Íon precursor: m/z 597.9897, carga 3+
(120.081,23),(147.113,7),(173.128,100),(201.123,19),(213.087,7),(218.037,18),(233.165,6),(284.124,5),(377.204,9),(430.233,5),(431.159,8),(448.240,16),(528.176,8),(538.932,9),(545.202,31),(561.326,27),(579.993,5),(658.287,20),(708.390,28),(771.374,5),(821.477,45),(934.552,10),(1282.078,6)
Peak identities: y1 147.113, y3 377.204, y4 448.240, y5 561.326, y6 708.390, y7 821.477, y8 934.552, b2 201.123, y4-H2O 430.233, a2 173.128, int PD 213.087, int PDA 284.124, int PDAM[Oxidation] 431.159, int PDAM[Oxidation]N 545.202, int PDAM[Oxidation]NL 658.287, Imm-F 120.081
Sequences that fit:
  SIPDAM[Oxidation]NLILFLATEK [0.99]
PTMs: oxidation on M6; Monoisotopic mass: 1790.9488 Da; Precursor error: -0.9 ppm; Matched intensity: 86%; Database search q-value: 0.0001; Source protein: Leucine-rich PPR motif-containing protein, mitochondrial (Lrpprc, Q6PB66); Residues: 333-348; Taxon: Mus musculus; Order not shown by the fragments: S1-I2, P3-L8, T14-E15

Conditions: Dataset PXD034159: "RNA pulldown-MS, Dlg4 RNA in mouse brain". The sample was prepared from Mus musculus. Sample details: material: brain lysate; extract: RNA pulldown eluate (biotin elution). Proteins were proteolysed with trypsin. Mass spectrometer: Q Exactive HF.